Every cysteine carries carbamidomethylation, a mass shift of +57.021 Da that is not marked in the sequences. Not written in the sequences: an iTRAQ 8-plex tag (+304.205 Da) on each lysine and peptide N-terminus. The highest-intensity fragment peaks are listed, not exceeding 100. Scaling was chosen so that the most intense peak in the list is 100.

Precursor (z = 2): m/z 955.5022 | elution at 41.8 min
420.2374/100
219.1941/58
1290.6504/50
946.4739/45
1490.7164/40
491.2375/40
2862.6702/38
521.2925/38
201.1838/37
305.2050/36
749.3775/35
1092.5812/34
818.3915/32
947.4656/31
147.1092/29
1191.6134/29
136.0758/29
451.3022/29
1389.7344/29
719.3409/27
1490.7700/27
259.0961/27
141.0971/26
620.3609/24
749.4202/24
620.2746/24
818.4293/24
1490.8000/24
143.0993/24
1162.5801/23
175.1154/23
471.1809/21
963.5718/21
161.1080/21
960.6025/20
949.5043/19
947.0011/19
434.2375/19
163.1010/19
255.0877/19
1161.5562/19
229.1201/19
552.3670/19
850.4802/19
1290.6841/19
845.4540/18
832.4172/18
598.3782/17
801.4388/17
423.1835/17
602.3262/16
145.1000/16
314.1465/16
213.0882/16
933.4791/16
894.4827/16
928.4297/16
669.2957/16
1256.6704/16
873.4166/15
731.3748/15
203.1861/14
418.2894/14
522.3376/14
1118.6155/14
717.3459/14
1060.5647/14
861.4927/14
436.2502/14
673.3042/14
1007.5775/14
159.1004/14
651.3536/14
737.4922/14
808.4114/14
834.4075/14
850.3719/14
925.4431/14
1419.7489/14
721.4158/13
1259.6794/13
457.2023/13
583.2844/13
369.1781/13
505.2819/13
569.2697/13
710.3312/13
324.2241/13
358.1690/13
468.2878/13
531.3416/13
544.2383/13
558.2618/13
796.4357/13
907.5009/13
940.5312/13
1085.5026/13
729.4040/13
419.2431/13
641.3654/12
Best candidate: DTVETIEVVENMAR
Assignment confidence: confident
Mods: only the fixed ones
Formula: C73[13C]7H136N21[15N]O29S
Calculated mass: 1908.9769 Da
Error: +6.8 ppm
Matched intensity: 27%
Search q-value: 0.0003
Taxon: Arachis hypogaea
Residues whose order the peaks leave open: E4-T5, N11-R14
Peak identities:
491.2375 → y(4)+
620.2746 → y(5)+
719.3409 → y(6)+
818.4293 → y(7)+
947.4656 → y(8)+
1060.5647 → y(9)+
1290.6504 → y(11)+
1389.7344 → y(12)+
1490.7700 → y(13)+
420.2374 → b(1)+
521.2925 → b(2)+
620.3609 → b(3)+
1092.5812 → b(7)+
1290.6841 → b(9)+
1419.7489 → b(10)+
731.3748 → b(4)-H2O+
946.4739 → prec-H2O++
947.0011 → prec-NH3++

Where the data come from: The sample derives from Arachis hypogaea. Sample conditions: run type: fraction series; material: shell; extract: high-pH reversed-phase peptide fraction; itraq channels: mixed treatment conditions. Peptides were produced with trypsin as the protease. Mass spectrometer used: TripleTOF 5600.